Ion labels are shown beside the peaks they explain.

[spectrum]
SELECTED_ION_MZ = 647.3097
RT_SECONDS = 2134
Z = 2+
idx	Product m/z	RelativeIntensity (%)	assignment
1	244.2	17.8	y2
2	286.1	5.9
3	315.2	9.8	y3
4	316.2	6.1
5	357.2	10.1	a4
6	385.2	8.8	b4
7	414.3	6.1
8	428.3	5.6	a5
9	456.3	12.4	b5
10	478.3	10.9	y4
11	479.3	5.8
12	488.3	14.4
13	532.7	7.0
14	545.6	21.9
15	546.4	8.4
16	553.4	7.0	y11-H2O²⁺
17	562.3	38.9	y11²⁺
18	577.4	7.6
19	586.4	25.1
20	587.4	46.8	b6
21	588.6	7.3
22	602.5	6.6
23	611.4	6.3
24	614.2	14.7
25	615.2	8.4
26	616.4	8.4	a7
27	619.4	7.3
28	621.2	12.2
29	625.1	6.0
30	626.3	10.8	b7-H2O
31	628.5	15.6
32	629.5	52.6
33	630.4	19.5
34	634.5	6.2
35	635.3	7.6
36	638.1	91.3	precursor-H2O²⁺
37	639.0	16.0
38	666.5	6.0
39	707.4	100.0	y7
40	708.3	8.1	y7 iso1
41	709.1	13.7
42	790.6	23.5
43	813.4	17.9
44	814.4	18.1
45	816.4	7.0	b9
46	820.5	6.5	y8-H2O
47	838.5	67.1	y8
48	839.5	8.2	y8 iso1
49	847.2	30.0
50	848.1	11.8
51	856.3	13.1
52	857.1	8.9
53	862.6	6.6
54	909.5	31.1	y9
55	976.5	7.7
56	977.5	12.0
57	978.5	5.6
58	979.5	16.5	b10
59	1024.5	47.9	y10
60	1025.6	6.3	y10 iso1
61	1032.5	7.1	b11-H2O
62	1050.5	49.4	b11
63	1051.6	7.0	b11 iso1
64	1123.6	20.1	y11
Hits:
  VAVDAMGGDYAPK [0.99]
Calculated monoisotopic mass: 1292.6071 Da
Precursor error: -1.7 ppm
Intensity explained: 58%
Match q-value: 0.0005
Observed mass: 1292.605 Da

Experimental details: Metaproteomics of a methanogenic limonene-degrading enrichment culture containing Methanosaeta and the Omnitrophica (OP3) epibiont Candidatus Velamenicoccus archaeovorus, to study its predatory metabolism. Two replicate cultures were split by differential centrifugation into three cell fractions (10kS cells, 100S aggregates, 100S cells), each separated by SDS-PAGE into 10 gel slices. The digest was prepared with trypsin. The measurements used LTQ Orbitrap Velos as the mass spectrometer and CID for fragmentation. Fragment masses are of low resolution, good to about 0.5 m/z.